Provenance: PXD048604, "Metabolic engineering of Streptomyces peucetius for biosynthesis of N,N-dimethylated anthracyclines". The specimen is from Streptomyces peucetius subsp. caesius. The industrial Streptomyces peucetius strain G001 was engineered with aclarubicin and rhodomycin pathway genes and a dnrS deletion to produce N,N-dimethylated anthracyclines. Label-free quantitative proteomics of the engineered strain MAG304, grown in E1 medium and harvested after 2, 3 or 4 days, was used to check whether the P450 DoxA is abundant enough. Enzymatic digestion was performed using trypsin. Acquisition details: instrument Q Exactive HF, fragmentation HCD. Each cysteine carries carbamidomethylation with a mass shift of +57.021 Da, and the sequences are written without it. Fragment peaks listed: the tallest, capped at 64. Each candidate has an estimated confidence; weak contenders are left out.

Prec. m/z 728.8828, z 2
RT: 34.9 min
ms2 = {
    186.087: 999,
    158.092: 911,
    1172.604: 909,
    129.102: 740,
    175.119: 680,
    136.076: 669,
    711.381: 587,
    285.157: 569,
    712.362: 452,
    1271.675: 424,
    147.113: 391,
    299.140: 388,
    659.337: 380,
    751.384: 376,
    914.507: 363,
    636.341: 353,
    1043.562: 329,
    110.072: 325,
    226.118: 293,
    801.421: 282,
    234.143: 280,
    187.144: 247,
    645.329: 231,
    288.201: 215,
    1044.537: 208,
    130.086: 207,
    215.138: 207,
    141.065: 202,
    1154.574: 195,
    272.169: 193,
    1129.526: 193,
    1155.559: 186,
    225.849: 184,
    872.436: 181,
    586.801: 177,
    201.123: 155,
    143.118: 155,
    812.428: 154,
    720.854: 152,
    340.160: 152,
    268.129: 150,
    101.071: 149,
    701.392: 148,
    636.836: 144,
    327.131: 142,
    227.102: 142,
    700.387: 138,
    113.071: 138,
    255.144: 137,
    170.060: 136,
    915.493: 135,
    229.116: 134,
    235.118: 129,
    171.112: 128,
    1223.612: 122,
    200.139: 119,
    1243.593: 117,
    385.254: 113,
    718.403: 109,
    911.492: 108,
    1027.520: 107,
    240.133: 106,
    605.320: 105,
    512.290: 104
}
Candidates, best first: {"NAVEEIRPWQSK": "confident"}
Mods: none; Molecular formula: C64H101N19O20; Theoretical neutral mass: 1455.7470 Da; Share of listed intensity explained: 47%; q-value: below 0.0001; Observed mass: 1455.751 Da; Residues the ladder does not order: N1-A2, I6-R7, P8-Q10
Ions assigned:
immonium Q: 101.07
y1-H2O: 129.10
y1-NH3: 130.09
internal AV-CO: 143.12
y1: 147.11
a2: 158.09
internal AV: 171.11
b2: 186.09
internal VE-CO: 201.12
internal VE: 229.12
y2: 234.14
b3-NH3: 268.13
b3: 285.16
y9(2+): 586.80
y10(2+): 636.34
y5: 645.33
b7: 812.43
y7: 914.51
y8: 1043.56
y9-NH3: 1155.56
y9: 1172.60
b10: 1223.61
y10: 1271.68